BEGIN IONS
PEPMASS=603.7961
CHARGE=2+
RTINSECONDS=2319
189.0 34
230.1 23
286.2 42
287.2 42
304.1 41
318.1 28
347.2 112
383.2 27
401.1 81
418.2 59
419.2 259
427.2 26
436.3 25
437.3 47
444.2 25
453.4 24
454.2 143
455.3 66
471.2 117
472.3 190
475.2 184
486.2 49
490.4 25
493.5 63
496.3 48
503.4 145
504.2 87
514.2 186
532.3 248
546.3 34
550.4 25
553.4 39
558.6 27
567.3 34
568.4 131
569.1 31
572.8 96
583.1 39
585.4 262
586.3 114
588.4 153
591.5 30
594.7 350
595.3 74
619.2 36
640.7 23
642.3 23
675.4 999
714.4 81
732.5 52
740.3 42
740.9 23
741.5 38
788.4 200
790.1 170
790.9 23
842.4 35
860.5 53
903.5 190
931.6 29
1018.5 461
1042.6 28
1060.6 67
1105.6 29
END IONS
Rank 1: TSDDISIQAEK (confident)
Mods: none
Intensity explained: 61%
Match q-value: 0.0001
Stretches of unproven order: none
Fragment matches: 189.0 (b2) | 286.2 (b3-H2O) | 304.1 (b3) | 347.2 (y3) | 401.1 (b4-H2O) | 419.2 (b4) | 475.2 (y4) | 514.2 (b5-H2O) | 532.3 (b5) | 553.4 (y10++) | 588.4 (y5) | 594.7 (precursor-H2O++) | 619.2 (b6) | 675.4 (y6) | 714.4 (b7-H2O) | 732.5 (b7) | 788.4 (y7) | 842.4 (b8-H2O) | 860.5 (b8) | 903.5 (y8) | 931.6 (b9) | 1018.5 (y9) | 1042.6 (b10-H2O) | 1060.6 (b10) | 1105.6 (y10)

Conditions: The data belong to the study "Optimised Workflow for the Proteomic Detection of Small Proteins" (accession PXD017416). Source organism: Bacillus subtilis subsp. subtilis str. 168. For digestion, trypsin was used. Fragmentation by CID. The fragment scans are low resolution (about ±0.5 m/z).